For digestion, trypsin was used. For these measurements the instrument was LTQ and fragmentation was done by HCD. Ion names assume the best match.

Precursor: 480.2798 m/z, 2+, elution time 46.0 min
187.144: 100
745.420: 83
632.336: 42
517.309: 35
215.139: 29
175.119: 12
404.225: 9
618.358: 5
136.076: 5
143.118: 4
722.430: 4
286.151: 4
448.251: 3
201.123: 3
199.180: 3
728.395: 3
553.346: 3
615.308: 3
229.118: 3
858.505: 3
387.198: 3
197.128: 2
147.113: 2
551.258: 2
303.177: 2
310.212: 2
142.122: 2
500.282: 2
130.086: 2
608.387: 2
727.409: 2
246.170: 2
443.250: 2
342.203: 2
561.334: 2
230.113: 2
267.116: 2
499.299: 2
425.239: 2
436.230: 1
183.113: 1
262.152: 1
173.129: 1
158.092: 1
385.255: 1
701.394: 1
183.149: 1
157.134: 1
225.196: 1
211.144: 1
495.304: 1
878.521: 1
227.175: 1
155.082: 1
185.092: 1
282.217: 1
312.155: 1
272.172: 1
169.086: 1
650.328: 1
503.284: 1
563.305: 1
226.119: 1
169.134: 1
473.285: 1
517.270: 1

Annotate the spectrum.
175.12 y(1) | 303.18 y(2) | 404.23 y(3) | 517.31 y(4) | 632.34 y(5) | 745.42 y(6) | 858.51 y(7) | 215.14 b(2) | 443.25 b(4) | 158.09 y(1)-NH3 | 286.15 y(2)-NH3 | 387.20 y(3)-NH3 | 499.30 y(4)-H2O | 500.28 y(4)-NH3 | 615.31 y(5)-NH3 | 727.41 y(6)-H2O | 728.40 y(6)-NH3 | 197.13 b(2)-H2O | 310.21 b(3)-H2O | 425.24 b(4)-H2O | 187.14 a(2) | 199.18 int(LL-CO) | 201.12 int(LD-CO) | 227.18 int(LL) | 229.12 int(LD) | 230.11 int(TQ) | 342.20 int(LLD)

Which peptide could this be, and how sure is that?
TLLDLTQR - very strong

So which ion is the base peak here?
The peak at m/z 187.144 is assigned to a(2), which represents the first 2 residues (TL), charge 1+, minus CO.

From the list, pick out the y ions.
y1, y2, y3, y4, y5, y6 and y7.